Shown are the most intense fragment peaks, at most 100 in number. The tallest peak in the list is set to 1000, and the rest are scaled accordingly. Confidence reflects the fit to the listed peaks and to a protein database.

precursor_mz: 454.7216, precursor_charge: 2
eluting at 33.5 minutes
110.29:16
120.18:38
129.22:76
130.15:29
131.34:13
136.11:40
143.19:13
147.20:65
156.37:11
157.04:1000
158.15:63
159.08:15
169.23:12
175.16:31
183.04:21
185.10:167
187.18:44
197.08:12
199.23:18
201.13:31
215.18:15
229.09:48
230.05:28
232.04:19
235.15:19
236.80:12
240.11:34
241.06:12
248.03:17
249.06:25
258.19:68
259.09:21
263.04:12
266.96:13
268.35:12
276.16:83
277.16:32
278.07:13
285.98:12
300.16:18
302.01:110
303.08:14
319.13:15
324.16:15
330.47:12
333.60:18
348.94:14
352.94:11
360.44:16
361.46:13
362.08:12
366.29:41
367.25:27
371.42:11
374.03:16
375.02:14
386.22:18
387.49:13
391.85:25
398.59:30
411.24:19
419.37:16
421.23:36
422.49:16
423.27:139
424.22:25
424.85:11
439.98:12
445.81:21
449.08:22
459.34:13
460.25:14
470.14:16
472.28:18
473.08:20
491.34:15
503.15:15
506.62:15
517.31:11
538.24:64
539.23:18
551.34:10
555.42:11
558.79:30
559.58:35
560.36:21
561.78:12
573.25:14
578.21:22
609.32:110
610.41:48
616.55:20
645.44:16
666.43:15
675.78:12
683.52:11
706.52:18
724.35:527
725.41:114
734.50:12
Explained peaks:
147.20 → y1
276.16 → y2
423.27 → y3
538.24 → y4
609.32 → y5
724.35 → y6
185.10 → b2
129.22 → y1-H2O
258.19 → y2-H2O
157.04 → a2
445.81 → prec-H2O++
120.18 → imm. F
424.22 → y3 isotope
539.23 → y4 isotope
610.41 → y5 isotope
725.41 → y6 isotope
Candidates, best first:
- AIDADFEK (99%)
PTMs: none | Chemical formula: C40H61N9O15 | Calculated monoisotopic mass: 907.4287 Da | Error: -0.1 ppm | Measured neutral mass: 907.429 Da

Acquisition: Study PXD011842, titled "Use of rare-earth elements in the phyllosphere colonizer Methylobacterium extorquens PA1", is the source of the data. In terms of species, the sample is from Methylorubrum extorquens PA1. Conditions of this sample: strain: PA1; material: bacterial cells; setting: in planta (Arabidopsis thaliana phyllosphere). Cleaved with trypsin. Instrument used: Orbitrap Fusion. Fragmentation used: HCD. Expect fragment mass errors of up to 0.5 m/z.